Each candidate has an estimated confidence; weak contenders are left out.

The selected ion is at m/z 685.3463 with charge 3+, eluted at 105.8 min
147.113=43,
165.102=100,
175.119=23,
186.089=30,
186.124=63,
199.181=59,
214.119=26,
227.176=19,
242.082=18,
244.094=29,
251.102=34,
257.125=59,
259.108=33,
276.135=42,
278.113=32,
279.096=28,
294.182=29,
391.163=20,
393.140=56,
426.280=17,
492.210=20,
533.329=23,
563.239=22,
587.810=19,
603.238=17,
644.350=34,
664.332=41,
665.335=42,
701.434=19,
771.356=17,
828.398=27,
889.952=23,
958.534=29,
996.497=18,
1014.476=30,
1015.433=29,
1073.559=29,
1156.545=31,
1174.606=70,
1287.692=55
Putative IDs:
#1 FQDYNVLTDQELREGVK - 99%
Molecular formula: C90H140N24O31
Monoisotopic mass: 2053.0116 Da
Mass error: +2.6 ppm
Bonds covered: 8 of 16
From protein: Glutaredoxin-related protein 5, mitochondrial (glrx-5, Q9XTU9)
Residues: 77-93
Taxon: Caenorhabditis elegans
Order not fixed by the main ion series: F1-Q2, Y4-V6, Q10-E11, L12-V16
Peaks accounted for:
147.113  y(1)
701.434  y(6)
958.534  y(8)
1073.559  y(9)
1174.606  y(10)
587.810  y(10)^2
1287.692  y(11)
644.350  y(11)^2
889.952  y(15)^2
276.135  b(2)
391.163  b(3)
259.108  b(2)-NH3
393.140  int(DYN)
492.210  int(DYNV)

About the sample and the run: Organisms in this study: Caenorhabditis elegans and Homo sapiens. The enzyme used for digestion was trypsin. Spectra were acquired by HCD fragmentation; the instrument was Q Exactive HF.